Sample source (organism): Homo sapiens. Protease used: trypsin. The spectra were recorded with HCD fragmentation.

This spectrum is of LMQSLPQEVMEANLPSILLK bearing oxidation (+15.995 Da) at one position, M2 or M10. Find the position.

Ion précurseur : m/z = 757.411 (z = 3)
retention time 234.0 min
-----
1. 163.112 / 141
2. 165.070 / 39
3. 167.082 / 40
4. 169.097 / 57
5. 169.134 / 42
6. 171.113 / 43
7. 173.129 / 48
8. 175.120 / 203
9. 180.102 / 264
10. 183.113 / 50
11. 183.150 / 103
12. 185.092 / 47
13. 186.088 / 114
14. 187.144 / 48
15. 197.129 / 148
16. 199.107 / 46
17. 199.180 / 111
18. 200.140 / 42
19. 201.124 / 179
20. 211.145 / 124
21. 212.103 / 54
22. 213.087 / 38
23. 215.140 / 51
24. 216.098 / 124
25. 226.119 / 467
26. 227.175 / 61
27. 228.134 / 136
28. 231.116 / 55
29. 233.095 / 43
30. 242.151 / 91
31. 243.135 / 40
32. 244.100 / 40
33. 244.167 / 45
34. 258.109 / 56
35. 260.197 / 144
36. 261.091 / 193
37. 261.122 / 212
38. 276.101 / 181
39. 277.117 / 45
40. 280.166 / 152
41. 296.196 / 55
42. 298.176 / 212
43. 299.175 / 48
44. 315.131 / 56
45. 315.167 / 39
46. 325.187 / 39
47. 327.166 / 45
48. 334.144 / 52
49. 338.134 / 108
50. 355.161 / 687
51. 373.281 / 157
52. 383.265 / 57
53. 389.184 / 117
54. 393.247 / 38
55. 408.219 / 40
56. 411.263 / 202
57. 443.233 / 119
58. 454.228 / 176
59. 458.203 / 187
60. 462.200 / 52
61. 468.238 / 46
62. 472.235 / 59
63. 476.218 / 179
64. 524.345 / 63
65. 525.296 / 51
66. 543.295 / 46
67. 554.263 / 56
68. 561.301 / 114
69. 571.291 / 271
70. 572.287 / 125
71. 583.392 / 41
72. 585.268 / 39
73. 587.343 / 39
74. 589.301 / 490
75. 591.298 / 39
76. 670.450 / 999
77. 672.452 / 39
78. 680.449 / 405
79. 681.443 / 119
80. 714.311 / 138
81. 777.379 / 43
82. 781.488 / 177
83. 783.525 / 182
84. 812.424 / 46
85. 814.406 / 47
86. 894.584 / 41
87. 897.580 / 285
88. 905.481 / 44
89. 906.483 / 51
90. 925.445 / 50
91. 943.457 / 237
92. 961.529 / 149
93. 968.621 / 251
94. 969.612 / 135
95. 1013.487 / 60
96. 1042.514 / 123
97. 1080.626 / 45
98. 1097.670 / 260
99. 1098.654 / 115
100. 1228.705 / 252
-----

Placement on M2 fits b(5) at 589.301, b(8) at 943.457 and y(11) at 1228.705; placement on M10 does not. The site is M2, that is, LM[Oxidation]QSLPQEVMEANLPSILLK.

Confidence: firm, 99%
Explained peaks:
187.144 → y(3)(2+)
197.129 → b(2)-64
260.197 → y(2)
261.122 → b(2)
280.166 → int SLP-18
298.176 → int SLP
315.131 → int EAN
325.187 → b(3)-64
355.161 → int PQE
373.281 → y(3)
383.265 → y(7)-18(2+)
389.184 → b(3)
411.263 → int LPSI
454.228 → int PQEV
458.203 → b(4)-18
476.218 → b(4)
524.345 → int PSILL
571.291 → b(5)-18
585.268 → int PQEVM
589.301 → b(5)
670.450 → y(6)
714.311 → int PQEVME
783.525 → y(7)
814.406 → b(7)
897.580 → y(8)
925.445 → b(8)-18
943.457 → b(8)
968.621 → y(9)
1042.514 → b(9)
1080.626 → y(10)-17
1097.670 → y(10)
1228.705 → y(11)